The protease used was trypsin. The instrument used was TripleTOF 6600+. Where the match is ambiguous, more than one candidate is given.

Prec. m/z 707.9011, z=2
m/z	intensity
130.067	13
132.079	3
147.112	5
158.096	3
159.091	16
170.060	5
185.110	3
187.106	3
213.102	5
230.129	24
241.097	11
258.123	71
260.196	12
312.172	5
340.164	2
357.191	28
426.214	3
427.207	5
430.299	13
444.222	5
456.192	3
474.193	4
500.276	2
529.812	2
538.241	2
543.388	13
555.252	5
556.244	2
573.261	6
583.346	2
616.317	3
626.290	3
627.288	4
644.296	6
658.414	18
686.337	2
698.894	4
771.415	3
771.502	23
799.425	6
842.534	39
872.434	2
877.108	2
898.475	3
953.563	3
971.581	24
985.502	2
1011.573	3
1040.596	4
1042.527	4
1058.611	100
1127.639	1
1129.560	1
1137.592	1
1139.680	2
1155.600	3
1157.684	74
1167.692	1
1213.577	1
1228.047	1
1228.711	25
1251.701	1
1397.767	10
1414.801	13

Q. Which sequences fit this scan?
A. WAVSEAIDLGIIK
Conf.: secure

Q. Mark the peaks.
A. 147.112 y1, 159.091 imm(W), 187.106 int VS, 230.129 a2, 258.123 b2, 260.196 y2, 357.191 b3, 426.214 b4-H2O, 430.299 y4, 444.222 b4, 529.812 y10++, 543.388 y5, 555.252 b5-H2O, 573.261 b5, 626.290 b6-H2O, 644.296 b6, 658.414 y6, 698.894 prec-H2O++, 771.502 y7, 842.534 y8, 953.563 y9-H2O, 971.581 y9, 985.502 b9, 1040.596 y10-H2O, 1042.527 b10, 1058.611 y10, 1137.592 b11-H2O, 1139.680 y11-H2O, 1155.600 b11, 1157.684 y11, 1228.711 y12, 1414.801 prec

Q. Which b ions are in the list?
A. b2, b3, b4, b5, b6, b9, b10 and b11.

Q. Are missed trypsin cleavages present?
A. None present.

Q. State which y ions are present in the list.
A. y1, y2, y4, y5, y6, y7, y8, y9, y10, y11 and y12.